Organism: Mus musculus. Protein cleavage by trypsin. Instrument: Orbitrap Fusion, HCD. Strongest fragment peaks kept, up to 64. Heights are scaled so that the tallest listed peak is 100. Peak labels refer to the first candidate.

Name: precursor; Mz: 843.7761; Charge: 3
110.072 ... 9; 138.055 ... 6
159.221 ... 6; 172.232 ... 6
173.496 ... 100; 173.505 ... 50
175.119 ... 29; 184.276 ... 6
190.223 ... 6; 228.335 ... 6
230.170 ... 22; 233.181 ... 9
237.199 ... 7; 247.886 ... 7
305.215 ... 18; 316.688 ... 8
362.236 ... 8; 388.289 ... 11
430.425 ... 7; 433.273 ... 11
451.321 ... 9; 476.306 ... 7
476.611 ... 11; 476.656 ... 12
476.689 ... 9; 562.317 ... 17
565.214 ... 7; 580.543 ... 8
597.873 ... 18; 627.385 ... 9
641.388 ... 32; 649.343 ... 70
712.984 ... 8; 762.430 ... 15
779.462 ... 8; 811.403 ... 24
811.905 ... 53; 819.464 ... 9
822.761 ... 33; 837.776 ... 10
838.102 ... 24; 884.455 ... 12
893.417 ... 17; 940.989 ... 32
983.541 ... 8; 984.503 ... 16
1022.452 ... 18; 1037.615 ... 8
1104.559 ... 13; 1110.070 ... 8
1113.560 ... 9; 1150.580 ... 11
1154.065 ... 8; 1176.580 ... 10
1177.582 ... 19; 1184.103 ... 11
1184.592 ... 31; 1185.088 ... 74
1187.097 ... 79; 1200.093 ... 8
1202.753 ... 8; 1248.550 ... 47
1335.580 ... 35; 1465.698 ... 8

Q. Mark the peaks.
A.
- y1 +R, 175.119
- y7, 893.417
- y8 +E, 1022.452
- y10 +PE, 1248.550
- y11 +S, 1335.580
- y12++ +K(tmtpro), 884.455
- y14++ +SL, 984.503
- b1 +(tmtpro)-Q, 433.273
- b2 +E, 562.317
- b3 +S, 649.343
- b4 +L, 762.430
- b5++ +K(tmtpro), 597.873
- b6++ +S, 641.388
- b11++, 940.989
- b14++ +QQA, 1104.559
- precursor-H2O+++, 837.776
- precursor-NH3+++, 838.102
- cleaved tag, 305.215

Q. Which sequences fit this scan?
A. {"(tmtpro)-QESLK(tmtpro)SPEEEDQQAFR": "almost certain, 99%"}